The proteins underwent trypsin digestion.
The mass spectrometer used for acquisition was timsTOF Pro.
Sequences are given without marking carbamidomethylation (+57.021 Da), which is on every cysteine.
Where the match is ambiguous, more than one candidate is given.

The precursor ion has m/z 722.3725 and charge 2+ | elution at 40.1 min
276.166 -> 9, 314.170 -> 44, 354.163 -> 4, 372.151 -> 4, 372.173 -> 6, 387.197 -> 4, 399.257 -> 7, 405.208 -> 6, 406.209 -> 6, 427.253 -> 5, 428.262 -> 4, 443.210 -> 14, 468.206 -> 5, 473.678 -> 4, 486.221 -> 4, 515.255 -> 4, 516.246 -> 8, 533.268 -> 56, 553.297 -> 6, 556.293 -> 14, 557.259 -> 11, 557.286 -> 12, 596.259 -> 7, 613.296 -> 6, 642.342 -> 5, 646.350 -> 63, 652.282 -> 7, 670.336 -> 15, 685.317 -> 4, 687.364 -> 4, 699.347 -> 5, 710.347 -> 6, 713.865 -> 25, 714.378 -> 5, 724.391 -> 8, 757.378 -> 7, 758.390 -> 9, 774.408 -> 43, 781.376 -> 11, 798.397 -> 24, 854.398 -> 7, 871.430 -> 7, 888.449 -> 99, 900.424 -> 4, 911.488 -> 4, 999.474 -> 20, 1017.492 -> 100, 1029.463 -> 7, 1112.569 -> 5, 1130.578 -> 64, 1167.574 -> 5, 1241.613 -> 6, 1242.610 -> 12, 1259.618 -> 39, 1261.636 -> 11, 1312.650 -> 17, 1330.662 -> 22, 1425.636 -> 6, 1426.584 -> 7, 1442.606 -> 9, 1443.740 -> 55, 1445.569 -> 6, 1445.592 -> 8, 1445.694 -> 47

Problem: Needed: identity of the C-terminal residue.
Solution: R, arginine.

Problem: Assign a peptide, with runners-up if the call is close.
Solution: IAELENQLQETR
Estimated confidence: 99%

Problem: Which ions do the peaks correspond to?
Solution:
1017.49  y_8
888.45  y_7
1130.58  y_9
646.35  y_5
533.27  y_4
1443.74  precursor
314.17  b_3
774.41  y_6
1259.62  y_10
713.87  precursor-NH3++
798.40  b_7
1330.66  y_11
999.47  y_8-H2O
1312.65  y_11-H2O
670.34  b_6
443.21  internal AELE
556.29  b_5
781.38  b_7-NH3
276.17  y_2
399.26  a_4
871.43  y_7-NH3
757.38  y_6-NH3
1241.61  y_10-H2O
372.17  internal ELE
405.21  y_3
642.34  a_6
427.25  b_4
1112.57  y_9-H2O
515.26  y_4-H2O
911.49  b_8
387.20  y_3-H2O
486.22  internal ELEN
354.16  internal ELE-H2O
372.15  internal ENQ

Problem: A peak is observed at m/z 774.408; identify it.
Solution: m/z 774.408 is due to y_6, that is, the last 6 residues (QLQETR), charge 1+.